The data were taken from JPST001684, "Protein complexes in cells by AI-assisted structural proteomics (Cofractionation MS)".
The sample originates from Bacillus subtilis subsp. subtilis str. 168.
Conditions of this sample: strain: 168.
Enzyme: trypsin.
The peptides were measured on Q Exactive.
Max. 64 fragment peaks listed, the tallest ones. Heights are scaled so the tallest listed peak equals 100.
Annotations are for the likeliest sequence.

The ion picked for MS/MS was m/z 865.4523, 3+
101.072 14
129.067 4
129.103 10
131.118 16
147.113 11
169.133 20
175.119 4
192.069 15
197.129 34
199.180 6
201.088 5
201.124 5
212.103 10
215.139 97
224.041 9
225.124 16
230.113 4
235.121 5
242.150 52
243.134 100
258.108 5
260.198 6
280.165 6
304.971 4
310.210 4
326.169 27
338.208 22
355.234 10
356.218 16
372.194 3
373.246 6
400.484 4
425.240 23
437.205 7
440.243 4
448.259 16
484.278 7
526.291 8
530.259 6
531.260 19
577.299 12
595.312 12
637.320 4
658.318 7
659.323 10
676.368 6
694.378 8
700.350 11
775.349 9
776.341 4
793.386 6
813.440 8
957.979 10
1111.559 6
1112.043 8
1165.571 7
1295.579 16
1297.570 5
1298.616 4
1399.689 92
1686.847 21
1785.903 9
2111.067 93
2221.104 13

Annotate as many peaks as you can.
101.072 (immonium Q); 129.103 (y1-H2O); 147.113 (y1); 169.133 (internal PV-CO); 197.129 (internal PV); 201.124 (internal VT); 215.139 (a2); 225.124 (b2-H2O); 235.121 (internal PH); 242.150 (internal IQ); 243.134 (b2); 260.198 (y2); 326.169 (internal PVE); 338.208 (b3-H2O); 355.234 (internal IIQ); 356.218 (b3); 425.240 (internal PVEV); 448.259 (y4); 484.278 (b4); 531.260 (y9-NH3^2); 577.299 (y5); 676.368 (y6); 700.350 (y12^2); 793.386 (y14^2); 813.440 (y7); 957.979 (y17^2); 1111.559 (y20-NH3^2); 1165.571 (y10); 1399.689 (y12); 1686.847 (y15); 1785.903 (y16); 2111.067 (y19); 2221.104 (y20-H2O)

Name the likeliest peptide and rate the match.
EIIQPVEVTSVPHSHQHVEGMIK, probability 0.99

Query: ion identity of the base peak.
For m/z 243.134, the assignment is b2: the first 2 residues (EI), charge 1+.

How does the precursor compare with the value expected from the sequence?
Computed m/z 865.4514, giving +1.1 ppm error.